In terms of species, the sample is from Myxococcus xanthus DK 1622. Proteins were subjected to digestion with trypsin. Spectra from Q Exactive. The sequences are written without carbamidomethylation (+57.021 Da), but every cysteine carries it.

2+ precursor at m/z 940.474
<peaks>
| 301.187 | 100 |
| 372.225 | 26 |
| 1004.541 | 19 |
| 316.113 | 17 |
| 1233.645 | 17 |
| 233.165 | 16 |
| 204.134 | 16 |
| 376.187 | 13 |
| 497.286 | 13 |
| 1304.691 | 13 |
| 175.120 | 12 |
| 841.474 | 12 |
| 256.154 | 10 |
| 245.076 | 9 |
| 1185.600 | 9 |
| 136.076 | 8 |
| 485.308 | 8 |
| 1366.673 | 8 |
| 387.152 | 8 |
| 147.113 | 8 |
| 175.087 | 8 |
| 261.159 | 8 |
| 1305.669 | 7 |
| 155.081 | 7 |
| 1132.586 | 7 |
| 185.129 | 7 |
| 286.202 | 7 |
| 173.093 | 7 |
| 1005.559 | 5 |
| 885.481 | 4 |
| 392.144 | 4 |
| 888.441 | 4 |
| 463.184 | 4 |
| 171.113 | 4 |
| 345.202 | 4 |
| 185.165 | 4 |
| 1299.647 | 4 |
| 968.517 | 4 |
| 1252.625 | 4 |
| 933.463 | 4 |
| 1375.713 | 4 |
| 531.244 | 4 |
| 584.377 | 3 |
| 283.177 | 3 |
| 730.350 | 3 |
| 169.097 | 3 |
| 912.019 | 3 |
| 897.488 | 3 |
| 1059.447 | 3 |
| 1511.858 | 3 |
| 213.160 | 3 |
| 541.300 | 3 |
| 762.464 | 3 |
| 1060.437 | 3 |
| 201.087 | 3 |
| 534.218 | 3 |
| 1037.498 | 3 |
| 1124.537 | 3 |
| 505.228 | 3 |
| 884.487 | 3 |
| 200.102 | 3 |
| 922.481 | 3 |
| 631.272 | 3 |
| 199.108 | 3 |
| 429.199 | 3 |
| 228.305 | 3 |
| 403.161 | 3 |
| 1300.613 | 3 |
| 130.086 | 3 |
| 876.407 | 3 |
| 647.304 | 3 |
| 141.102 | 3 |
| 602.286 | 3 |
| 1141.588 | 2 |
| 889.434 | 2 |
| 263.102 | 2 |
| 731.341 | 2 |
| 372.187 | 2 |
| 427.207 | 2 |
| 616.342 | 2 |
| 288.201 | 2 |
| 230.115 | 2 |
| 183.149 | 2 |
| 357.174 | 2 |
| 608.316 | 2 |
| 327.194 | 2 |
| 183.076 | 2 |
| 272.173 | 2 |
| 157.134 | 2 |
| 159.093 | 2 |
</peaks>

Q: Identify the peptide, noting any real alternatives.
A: LFN(+0.98)EAATQYGAEVLAPGK 0.99

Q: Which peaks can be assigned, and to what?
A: y1-17 at 130.086, immonium Y at 136.076, int. AP-28 at 141.102, y1 at 147.113, int. PG at 155.081, int. LA-28 at 157.134, int. AP at 169.097, int. AT at 173.093, int. EA-18 at 183.076, int. LA at 185.129, int. VL-28 at 185.165, int. EA at 201.087, y2 at 204.134, int. VL at 213.160, int. TQ at 230.115, a2 at 233.165, int. N(+0.98)E at 245.076, b2 at 261.159, int. FN(+0.98) at 263.102, y3-18 at 283.177, y3 at 301.187, int. N(+0.98)EA at 316.113, int. GAEV at 357.174, int. AATQ at 372.187, y4 at 372.225, b3 at 376.187, int. N(+0.98)EAA at 387.152, int. FN(+0.98)E at 392.144, int. FN(+0.98)EA at 463.184, y5 at 485.308, b4 at 505.228, y6 at 584.377, y12-18^2 at 608.316, b6 at 647.304, y9 at 841.474, b8 at 876.407, y10 at 1004.541, y12 at 1233.645, y13 at 1304.691, y14 at 1375.713

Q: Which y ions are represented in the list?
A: y1, y2, y3, y4, y5, y6, y9, y10, y12, y13 and y14.

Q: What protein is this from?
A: Probable cation:acetate symporter ActP (MXAN_5858, Q1D028), residues 219 to 236.